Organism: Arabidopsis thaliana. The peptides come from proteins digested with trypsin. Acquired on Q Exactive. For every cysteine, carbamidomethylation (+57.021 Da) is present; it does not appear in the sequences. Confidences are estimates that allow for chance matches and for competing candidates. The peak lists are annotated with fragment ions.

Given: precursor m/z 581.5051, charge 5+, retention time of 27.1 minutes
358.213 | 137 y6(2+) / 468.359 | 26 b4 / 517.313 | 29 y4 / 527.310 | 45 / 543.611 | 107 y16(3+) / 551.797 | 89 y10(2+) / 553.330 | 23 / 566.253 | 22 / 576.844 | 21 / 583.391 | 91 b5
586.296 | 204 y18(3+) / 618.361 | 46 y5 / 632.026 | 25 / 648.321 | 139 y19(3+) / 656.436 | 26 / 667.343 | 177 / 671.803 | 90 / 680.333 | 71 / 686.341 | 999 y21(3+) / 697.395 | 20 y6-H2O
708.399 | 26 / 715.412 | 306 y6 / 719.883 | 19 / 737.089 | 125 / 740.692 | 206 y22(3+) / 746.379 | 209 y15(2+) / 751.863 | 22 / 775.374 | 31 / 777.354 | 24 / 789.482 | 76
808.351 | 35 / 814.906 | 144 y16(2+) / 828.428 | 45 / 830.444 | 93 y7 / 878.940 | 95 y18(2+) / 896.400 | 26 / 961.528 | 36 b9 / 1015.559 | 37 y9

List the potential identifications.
{"KIIIDTYGGWGAHGGGAFSGKDPTKVDR": "confident, 99%"}